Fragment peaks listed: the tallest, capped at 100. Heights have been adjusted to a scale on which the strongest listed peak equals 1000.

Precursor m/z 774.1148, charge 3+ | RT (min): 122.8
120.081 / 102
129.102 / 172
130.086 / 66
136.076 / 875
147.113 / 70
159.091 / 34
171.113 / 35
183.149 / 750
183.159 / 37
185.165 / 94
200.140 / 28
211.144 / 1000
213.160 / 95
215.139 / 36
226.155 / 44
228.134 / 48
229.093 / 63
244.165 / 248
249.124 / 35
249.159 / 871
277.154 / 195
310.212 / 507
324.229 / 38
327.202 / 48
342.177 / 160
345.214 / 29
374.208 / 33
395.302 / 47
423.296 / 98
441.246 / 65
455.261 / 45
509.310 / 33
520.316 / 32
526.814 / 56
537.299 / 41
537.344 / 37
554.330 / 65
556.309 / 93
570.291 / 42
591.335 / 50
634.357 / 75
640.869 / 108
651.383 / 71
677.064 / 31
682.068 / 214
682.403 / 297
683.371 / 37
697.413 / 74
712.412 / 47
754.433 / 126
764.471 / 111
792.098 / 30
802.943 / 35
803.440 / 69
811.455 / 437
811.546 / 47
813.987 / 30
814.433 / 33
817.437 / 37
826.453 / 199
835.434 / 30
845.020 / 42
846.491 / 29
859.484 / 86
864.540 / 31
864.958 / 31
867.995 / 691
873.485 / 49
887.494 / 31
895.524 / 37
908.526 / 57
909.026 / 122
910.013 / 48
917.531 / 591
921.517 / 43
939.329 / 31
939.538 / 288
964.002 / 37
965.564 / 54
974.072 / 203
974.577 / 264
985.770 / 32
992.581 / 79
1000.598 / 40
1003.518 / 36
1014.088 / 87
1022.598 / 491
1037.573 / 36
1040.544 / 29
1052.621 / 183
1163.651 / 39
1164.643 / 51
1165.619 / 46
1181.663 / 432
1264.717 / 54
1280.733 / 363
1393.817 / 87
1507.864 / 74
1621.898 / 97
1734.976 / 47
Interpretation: YIPLVLNNLVEIINRPNTPK
Assignment confidence: confident, 99%
Runners-up: -
PTMs: none
Calculated monoisotopic mass: 2319.3315 Da
Taxon: Trichoplusia ni
Precursor neutral mass: 2319.323 Da
Stretches of unproven order: Y1-I2, P16-N17
Labelled peaks:
y1-H2O	129.102
y1-NH3	130.086
Y immonium	136.076
y1	147.113
int. IP-CO	183.149
int. LV-CO	185.165
int. LN-CO	200.140
int. IP	211.144
int. LV	213.160
y2-H2O	226.155
int. LN	228.134
int. NN	229.093
y2	244.165
a2	249.159
b2	277.154
int. PLV	310.212
int. IPL	324.229
y3-H2O	327.202
int. LNN	342.177
y3	345.214
b3	374.208
int. IPLV	423.296
y4-H2O	441.246
int. LNNL	455.261
y9²⁺	526.814
y5	556.309
y10²⁺	591.335
y11²⁺	640.869
int. PLVLNN	651.383
y18³⁺	682.068
y18³⁺+i	682.403
y12²⁺	697.413
y6	712.412
y13²⁺	754.433
y14-NH3²⁺	802.943
y14²⁺	811.455
y7	826.453
y15-NH3²⁺	859.484
y15²⁺	867.995
y16-H2O²⁺	908.526
y16-NH3²⁺	909.026
y16²⁺	917.531
y8	939.538
y17-NH3²⁺	965.564
y17²⁺	974.072
y17²⁺+i	974.577
y18-NH3²⁺	1014.088
y18²⁺	1022.598
y9	1052.621
y10-H2O	1163.651
y10-NH3	1164.643
y10	1181.663
y11	1280.733
y12	1393.817
y13	1507.864
y14	1621.898
y15	1734.976

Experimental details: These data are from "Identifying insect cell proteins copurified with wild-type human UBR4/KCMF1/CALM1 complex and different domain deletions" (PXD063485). The sample was sourced from Trichoplusia ni. The digestion used trypsin. Mass spectrometer Orbitrap Exploris 480, fragmentation HCD.